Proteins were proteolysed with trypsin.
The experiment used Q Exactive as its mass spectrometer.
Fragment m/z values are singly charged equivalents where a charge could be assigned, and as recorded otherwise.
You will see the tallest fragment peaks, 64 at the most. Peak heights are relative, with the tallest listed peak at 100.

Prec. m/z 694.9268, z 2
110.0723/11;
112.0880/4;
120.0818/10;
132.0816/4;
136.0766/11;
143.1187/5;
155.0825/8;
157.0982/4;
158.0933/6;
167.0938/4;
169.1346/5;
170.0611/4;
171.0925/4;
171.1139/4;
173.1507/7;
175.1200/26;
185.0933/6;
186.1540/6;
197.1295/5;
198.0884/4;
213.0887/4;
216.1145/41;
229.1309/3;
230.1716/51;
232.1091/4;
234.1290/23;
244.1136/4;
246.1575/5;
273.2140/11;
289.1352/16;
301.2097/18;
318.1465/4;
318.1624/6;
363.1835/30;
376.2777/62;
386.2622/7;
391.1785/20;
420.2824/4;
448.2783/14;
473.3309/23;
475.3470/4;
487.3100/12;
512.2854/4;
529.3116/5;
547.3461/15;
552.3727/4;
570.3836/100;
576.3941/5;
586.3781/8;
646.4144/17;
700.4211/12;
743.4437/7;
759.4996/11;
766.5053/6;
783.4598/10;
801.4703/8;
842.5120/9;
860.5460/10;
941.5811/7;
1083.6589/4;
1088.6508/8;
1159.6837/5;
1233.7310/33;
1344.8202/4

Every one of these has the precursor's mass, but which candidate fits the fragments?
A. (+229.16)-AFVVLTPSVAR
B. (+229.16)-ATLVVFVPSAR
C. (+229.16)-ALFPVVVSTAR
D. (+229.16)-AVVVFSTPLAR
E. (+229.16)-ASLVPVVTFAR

Chosen: A ((+229.16)-AFVVLTPSVAR). Count the b and y ions that match: 13 for A, 6 for B, 4 for C, 4 for D and 4 for E.

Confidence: 99%
Interpreted peaks:
imm(R-17) 112.0880
imm(F) 120.0818
y1-17 158.0933
y1 175.1200
y2-17 229.1309
cleaved tag 230.1716
y2 246.1575
a1 273.2140
b1 301.2097
a2 420.2824
b2 448.2783
y5-17 512.2854
y5 529.3116
b3 547.3461
b4 646.4144
y7 743.4437
b5 759.4996
y8 842.5120
b6 860.5460
y9 941.5811
y10 1088.6508